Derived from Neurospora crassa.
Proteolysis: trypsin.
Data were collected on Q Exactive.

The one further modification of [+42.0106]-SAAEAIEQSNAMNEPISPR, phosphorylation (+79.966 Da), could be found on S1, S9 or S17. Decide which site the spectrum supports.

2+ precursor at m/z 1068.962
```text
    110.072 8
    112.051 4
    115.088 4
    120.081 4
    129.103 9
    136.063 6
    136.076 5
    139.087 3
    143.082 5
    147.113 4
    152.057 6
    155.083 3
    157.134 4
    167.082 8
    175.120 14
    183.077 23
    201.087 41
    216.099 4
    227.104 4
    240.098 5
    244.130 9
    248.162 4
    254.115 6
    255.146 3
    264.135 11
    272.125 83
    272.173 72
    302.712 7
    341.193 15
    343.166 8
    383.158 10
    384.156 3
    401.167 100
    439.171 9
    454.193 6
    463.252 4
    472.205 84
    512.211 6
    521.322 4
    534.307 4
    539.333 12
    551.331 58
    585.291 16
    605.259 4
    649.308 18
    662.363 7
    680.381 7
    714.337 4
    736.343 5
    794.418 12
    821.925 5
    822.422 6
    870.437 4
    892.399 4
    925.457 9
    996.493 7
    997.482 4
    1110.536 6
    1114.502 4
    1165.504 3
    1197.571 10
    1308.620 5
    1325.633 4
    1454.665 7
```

S17 is the modified position, so the peptide reads [+42.0106]-SAAEAIEQSNAMNEPIS[+79.9663]PR. Looking at y3 at 439.171, y5 at 649.308 and y7 at 892.399, the match is with S17, not with S9. The ion evidence from b3 at 272.125, b4 at 401.167 and b5 at 472.205 matches a modified S17 and not a modification on S1.

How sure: 99%
Labelled peaks:
- y1, 175.12
- y2, 272.17
- y3, 439.17
- y5, 649.31
- y7, 892.40
- b2, 201.09
- b3, 272.13
- b4, 401.17
- b5, 472.21
- b6, 585.29
- b7, 714.34
- b11, 1114.50
- y2-NH3, 255.15
- y3-H3PO4, 341.19
- y5-H3PO4, 551.33
- y6-H3PO4, 680.38
- y7-H3PO4, 794.42
- y8-H3PO4, 925.46
- y9-H3PO4, 996.49
- y10-H3PO4, 1110.54
- y11-H3PO4, 1197.57
- y12-H3PO4, 1325.63
- y13-H3PO4, 1454.67
- b2-H2O, 183.08
- b3-H2O, 254.12
- b4-H2O, 383.16
- b5-H2O, 454.19
- a3, 244.13
- internal AA-CO, 115.09
- internal AA, 143.08
- internal QS, 216.10
- internal EP, 227.10